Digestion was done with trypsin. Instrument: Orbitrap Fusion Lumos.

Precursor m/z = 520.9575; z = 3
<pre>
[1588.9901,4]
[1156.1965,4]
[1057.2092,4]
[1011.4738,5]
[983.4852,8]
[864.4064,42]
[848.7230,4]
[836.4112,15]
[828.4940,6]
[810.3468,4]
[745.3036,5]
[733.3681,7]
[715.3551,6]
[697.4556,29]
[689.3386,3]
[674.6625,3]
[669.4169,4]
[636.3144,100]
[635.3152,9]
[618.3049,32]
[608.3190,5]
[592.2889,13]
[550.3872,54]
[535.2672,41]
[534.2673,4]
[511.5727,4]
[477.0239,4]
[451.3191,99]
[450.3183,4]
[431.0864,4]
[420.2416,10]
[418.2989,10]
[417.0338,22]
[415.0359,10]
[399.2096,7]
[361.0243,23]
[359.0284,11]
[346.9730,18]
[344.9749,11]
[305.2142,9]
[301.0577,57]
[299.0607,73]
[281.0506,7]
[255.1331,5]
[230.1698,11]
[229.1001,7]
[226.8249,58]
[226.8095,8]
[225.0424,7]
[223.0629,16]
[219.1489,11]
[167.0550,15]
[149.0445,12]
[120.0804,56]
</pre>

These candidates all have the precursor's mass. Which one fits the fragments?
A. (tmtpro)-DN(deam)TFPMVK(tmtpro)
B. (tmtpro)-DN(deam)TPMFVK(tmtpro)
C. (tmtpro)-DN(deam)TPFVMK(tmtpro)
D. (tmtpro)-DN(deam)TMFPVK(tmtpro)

B
Counting the matched b and y ions gives 6 for A, 10 for B, 6 for C and 6 for D.

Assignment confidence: very high
Peak identities:
imm(F) 120.0804
int. PM 229.1001
cleaved tag 305.2142
b1 420.2416
y1 451.3191
b2 535.2672
y2 550.3872
a3 608.3190
b3-H2O 618.3049
b3 636.3144
y3 697.4556
b4-H2O 715.3551
b4 733.3681
y4 828.4940
a5 836.4112
b5 864.4064
a6 983.4852
b6 1011.4738